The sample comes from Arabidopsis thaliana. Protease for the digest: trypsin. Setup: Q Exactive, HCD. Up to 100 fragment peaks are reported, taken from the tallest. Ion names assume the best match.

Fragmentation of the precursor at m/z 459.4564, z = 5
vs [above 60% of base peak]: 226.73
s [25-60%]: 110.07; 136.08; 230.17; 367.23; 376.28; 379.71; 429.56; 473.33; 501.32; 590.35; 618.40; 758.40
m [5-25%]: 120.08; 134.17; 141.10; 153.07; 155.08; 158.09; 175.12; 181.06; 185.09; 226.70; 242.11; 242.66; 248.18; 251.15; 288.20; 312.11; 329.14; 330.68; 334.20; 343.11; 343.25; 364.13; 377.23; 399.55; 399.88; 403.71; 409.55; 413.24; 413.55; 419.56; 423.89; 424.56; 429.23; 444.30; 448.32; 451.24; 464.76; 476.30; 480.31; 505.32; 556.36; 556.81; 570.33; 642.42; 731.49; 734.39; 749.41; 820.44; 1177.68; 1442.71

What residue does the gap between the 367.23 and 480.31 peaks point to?
The difference is 113.08, which corresponds to leucine or isoleucine (L/I), residue mass 113.08.

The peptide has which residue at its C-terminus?
Lysine, i.e. K.

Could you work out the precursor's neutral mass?
From (m/z − 1.00728) × 5 we get 2292.246 Da.

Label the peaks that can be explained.
110.07  imm(H)
136.08  imm(Y)
230.17  tag ion
367.23  b1
376.28  y1
379.71  b4 2+
464.76  b6 2+
480.31  b2
505.32  y2
556.81  y7 2+
618.40  y3
731.49  y4
758.40  b4

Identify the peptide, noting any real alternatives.
1) (tmt)-HIYDLGPGVDEHLIEK(tmt) (99%)

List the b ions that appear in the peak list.
b1, b2, b4 and b6.

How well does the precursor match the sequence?
The error is -2.8 ppm relative to the theoretical m/z of 459.4577.